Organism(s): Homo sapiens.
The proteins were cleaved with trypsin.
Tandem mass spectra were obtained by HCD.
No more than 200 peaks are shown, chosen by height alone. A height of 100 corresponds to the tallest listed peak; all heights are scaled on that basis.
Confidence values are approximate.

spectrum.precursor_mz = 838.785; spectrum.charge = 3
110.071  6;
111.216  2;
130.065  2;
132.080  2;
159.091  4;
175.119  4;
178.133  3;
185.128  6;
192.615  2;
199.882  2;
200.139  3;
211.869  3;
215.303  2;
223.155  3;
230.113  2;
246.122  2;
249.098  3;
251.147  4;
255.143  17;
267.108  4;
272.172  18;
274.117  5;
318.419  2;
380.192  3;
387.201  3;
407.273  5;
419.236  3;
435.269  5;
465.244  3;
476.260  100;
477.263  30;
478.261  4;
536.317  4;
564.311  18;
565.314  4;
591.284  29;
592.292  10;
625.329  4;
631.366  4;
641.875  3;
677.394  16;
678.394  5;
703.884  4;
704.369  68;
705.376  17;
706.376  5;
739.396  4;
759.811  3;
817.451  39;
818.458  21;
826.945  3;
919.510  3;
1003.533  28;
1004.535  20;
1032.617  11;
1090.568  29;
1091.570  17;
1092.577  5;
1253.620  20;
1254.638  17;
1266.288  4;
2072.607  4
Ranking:
- LALHELKNLTQYSWLLDGFPR [0.99]
Molecular formula: C118H180N30O31
Backbone bonds with an ion: 15 of 20
Neutral mass: 2513.333 Da
Order taken from the database: L1-A2, L3-H4, K7-L9, T10-Q11
Peaks accounted for: y1+ +R (175.119), y2+ +P (272.172), y3+ +F (419.236), y4+ +G (476.260), y5+ +D (591.284), y6+ +L (704.369), y7+ +L (817.451), y8+ +W (1003.533), y9+ +S (1090.568), y10+ +Y (1253.620), b2+ +LA (185.128), b4+ +LH (435.269), b5+ +E (564.311), b6+ +L (677.394), b9+ +KNL (1032.617), b11++ +TQ (631.366), y2-NH3+ (255.143), b12-H2O++ (703.884), a4+ (407.273), a5+ (536.317), int(TQ) (230.113), int(SW-CO) (246.122), int(HE-H2O) (249.098), int(HE) (267.108), int(SW) (274.117), int(LHE) (380.192), int(SWL) (387.201), imm. H (110.071), imm. W (159.091), y4+ 13C (477.263), b5+ 13C (565.314), y5+ 13C (592.292), b6+ 13C (678.394), y6+ 13C (705.376), y6+ 13C2 (706.376), y7+ 13C (818.458), y8+ 13C (1004.535), y9+ 13C (1091.570), y9+ 13C2 (1092.577)